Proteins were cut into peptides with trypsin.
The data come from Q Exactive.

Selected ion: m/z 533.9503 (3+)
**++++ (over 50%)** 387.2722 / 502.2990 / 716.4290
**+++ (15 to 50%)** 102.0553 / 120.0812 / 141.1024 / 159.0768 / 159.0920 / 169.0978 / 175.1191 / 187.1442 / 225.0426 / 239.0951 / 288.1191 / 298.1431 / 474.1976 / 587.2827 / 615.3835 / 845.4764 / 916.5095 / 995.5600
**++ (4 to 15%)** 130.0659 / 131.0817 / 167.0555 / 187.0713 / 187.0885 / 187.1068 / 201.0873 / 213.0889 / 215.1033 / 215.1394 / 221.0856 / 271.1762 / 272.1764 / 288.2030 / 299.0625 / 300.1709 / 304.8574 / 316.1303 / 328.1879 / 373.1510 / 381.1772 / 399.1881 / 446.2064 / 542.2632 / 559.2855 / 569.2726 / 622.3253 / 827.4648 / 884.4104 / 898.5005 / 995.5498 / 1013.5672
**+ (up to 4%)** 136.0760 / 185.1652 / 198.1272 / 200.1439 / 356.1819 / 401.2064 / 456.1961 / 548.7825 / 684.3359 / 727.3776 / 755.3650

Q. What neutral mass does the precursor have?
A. 1598.829 Da, the result of (m/z minus 1.00728) times 3.

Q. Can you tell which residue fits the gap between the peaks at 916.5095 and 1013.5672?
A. The step is 97.0577; proline (P) has residue mass 97.0528 and matches it.

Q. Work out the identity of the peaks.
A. 175.1191: y1 +R | 288.2030: y2 +I | 387.2722: y3 +V | 502.2990: y4 +D | 615.3835: y5 +L | 716.4290: y6 +T | 845.4764: y7 +E | 916.5095: y8 +A | 1013.5672: y9 +P | 159.0768: b2 +TG | 288.1191: b3 +E | 474.1976: b4 +W | 587.2827: b5 +L | 684.3359: b6 +P | 884.4104: b8 +AE | 271.1762: y2-NH3 | 827.4648: y7-H2O | 898.5005: y8-H2O | 995.5498: y9-H2O | 569.2726: b5-H2O | 131.0817: a2 | 446.2064: a4 | 559.2855: a5 | 141.1024: internal PA-CO | 169.0978: internal PA | 187.0713: internal GE | 187.1068: internal DV-CO | 187.1442: internal TL-CO | 201.0873: internal AE | 215.1033: internal DV | 215.1394: internal TL | 272.1764: internal WL-CO | 300.1709: internal WL | 316.1303: internal EW | 328.1879: internal LDV | 373.1510: internal GEW | 399.1881: internal PAET | 102.0553: immonium E | 159.0920: immonium W

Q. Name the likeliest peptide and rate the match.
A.
1. TGEWLPAETLDVIR | 99%

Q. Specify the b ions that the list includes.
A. b2, b3, b4, b5, b6 and b8.